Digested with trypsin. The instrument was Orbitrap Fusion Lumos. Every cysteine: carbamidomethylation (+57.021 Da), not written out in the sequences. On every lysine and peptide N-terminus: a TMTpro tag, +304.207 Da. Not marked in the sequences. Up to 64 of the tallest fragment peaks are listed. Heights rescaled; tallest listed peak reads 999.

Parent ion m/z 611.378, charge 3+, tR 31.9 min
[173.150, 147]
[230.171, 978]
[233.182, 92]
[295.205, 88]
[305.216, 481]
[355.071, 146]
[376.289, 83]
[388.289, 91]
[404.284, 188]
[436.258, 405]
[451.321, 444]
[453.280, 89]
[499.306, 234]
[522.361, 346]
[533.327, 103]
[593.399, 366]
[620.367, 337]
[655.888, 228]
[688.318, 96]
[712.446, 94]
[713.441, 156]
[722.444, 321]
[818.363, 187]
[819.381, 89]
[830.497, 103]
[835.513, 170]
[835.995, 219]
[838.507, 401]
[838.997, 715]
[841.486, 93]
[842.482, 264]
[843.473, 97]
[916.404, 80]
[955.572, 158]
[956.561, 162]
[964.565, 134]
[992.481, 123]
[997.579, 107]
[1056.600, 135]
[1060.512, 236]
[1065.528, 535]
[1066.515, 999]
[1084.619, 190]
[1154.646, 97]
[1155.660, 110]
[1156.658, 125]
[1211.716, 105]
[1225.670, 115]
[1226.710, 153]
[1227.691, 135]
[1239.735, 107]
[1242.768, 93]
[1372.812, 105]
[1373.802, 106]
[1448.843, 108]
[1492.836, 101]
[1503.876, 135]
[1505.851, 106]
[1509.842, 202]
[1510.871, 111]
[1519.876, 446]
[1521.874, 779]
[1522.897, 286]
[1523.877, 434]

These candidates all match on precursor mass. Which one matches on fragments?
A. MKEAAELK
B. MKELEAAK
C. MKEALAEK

Answer: B, MKELEAAK. Count the b and y ions that match: 5 for A, 11 for B and 5 for C.

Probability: 99%
Assignments: {"305.22": "cleaved tag", "436.26": "b1", "451.32": "y1", "499.31": "b3++", "522.36": "y2", "593.40": "y3", "620.37": "b5++", "655.89": "b6++", "722.44": "y4", "835.51": "y5", "964.57": "y6", "1239.74": "b5"}